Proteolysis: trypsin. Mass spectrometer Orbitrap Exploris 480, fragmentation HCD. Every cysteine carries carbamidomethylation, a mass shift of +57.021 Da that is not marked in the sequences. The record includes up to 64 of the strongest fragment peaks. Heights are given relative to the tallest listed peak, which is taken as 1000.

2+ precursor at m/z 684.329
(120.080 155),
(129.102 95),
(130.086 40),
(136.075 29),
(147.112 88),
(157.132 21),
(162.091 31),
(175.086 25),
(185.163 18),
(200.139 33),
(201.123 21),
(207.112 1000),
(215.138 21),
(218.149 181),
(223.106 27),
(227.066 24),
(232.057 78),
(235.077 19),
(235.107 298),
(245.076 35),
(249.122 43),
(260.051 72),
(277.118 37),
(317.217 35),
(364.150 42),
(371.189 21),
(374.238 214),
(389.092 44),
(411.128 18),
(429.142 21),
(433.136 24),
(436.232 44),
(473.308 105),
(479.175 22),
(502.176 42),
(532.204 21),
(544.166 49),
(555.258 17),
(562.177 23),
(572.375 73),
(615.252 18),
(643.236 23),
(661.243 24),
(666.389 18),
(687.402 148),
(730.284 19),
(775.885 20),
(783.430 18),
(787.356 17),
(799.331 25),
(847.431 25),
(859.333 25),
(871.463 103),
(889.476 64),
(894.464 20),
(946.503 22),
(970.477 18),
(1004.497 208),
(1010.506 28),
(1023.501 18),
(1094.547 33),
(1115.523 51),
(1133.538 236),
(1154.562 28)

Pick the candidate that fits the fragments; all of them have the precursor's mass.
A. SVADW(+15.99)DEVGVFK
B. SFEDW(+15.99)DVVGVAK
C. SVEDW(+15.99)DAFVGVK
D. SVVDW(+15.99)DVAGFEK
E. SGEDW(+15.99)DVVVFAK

Option B, SFEDW(+15.99)DVVGVAK.

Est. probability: 90%
Fragment ions: 120.080 immonium F; 129.102 y1-H2O; 130.086 y1-NH3; 147.112 y1; 200.139 y2-H2O; 201.123 y2-NH3; 207.112 a2; 218.149 y2; 227.066 internal ED-H2O; 235.107 b2; 245.076 internal ED; 249.122 internal FE-CO; 277.118 internal FE; 317.217 y3; 364.150 b3; 371.189 internal DVVG; 374.238 y4; 433.136 internal DW(+15.99)D; 436.232 y8-H2O++; 473.308 y5; 479.175 b4; 532.204 internal DW(+15.99)DV; 562.177 internal EDW(+15.99)D; 572.375 y6; 687.402 y7; 871.463 y8-H2O; 889.476 y8; 1004.497 y9; 1115.523 y10-H2O; 1133.538 y10